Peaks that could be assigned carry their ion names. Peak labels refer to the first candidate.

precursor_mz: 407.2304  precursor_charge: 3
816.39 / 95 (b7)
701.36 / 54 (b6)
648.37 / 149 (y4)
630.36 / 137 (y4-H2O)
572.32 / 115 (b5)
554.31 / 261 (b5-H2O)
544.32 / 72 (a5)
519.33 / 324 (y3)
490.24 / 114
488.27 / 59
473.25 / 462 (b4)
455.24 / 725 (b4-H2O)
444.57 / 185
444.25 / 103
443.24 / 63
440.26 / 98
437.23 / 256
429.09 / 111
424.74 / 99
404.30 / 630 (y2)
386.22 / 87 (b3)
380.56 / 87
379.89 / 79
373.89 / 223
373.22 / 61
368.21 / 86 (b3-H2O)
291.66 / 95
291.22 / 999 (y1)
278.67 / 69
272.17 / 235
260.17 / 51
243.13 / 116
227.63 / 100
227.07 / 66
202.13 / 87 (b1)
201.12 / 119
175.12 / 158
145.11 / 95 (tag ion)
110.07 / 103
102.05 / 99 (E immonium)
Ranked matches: {"(+144.10)-GPSSVEDIK(+144.10)": "99%"}
Formula: C47[13C]6H90N12[15N]2O18
Calculated mass: 1218.6700 Da
Error: -0.5 ppm
Share of listed intensity explained: 63%
Bonds covered: 7 of 8
Precursor neutral mass: 1218.669 Da

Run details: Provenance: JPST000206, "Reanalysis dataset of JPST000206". The sample was obtained from Homo sapiens. Sample conditions: strain: HCT116; material: cells; extract: IMAC phosphopeptide enrichment; itraq mix: metastatic clone (116, 117) and non-metastatic parent clone (114, 115). Digestion was done with trypsin. Instrument used: LTQ Orbitrap Velos.